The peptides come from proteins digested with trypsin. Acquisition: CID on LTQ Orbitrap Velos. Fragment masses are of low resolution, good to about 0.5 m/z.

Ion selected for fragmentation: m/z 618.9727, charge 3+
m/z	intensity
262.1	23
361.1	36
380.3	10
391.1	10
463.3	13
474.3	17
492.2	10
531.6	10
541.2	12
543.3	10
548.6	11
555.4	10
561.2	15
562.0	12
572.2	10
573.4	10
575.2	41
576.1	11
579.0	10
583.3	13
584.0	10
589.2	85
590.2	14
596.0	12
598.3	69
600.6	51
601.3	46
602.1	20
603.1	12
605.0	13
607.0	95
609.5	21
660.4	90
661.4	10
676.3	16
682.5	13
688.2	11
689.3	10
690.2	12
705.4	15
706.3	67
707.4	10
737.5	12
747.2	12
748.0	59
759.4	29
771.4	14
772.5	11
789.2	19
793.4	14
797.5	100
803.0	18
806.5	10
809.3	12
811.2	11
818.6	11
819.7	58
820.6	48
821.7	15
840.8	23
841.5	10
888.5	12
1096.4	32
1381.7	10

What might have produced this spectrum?
SYIQDVSSSEVADLVSR
Chance of being right: 0.99
Alternative assignments: none

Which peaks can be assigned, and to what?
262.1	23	y2
361.1	36	y3
380.3	10	y7++
391.1	10	unassigned
463.3	13	unassigned
474.3	17	y4
492.2	10	b4
531.6	10	unassigned
541.2	12	unassigned
543.3	10	unassigned
548.6	11	b10++
555.4	10	unassigned
561.2	15	unassigned
562.0	12	unassigned
572.2	10	unassigned
573.4	10	unassigned
575.2	41	y11++
576.1	11	unassigned
579.0	10	unassigned
583.3	13	unassigned
584.0	10	unassigned
589.2	85	y5
590.2	14	unassigned
596.0	12	unassigned
598.3	69	b11++
600.6	51	unassigned
601.3	46	unassigned
602.1	20	unassigned
603.1	12	unassigned
605.0	13	unassigned
607.0	95	unassigned
609.5	21	unassigned
660.4	90	y6
661.4	10	y6 isotope
676.3	16	unassigned
682.5	13	y13++ or b13-H2O++
688.2	11	b6-H2O
689.3	10	unassigned
690.2	12	unassigned
705.4	15	unassigned
706.3	67	b6
707.4	10	b6 isotope
737.5	12	y14-H2O++
747.2	12	unassigned
748.0	59	b14++
759.4	29	y7
771.4	14	unassigned
772.5	11	unassigned
789.2	19	unassigned
793.4	14	b7
797.5	100	b15++
803.0	18	y15++
806.5	10	unassigned
809.3	12	unassigned
811.2	11	unassigned
818.6	11	unassigned
819.7	58	unassigned
820.6	48	unassigned
821.7	15	unassigned
840.8	23	b16++
841.5	10	unassigned
888.5	12	y8
1096.4	32	b10
1381.7	10	b13

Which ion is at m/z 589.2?
At m/z 589.2: y5, corresponding to the last 5 residues (DLVSR), charge 1+.

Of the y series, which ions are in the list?
y2, y3, y4, y5, y6, y7, y8, y11 and y15.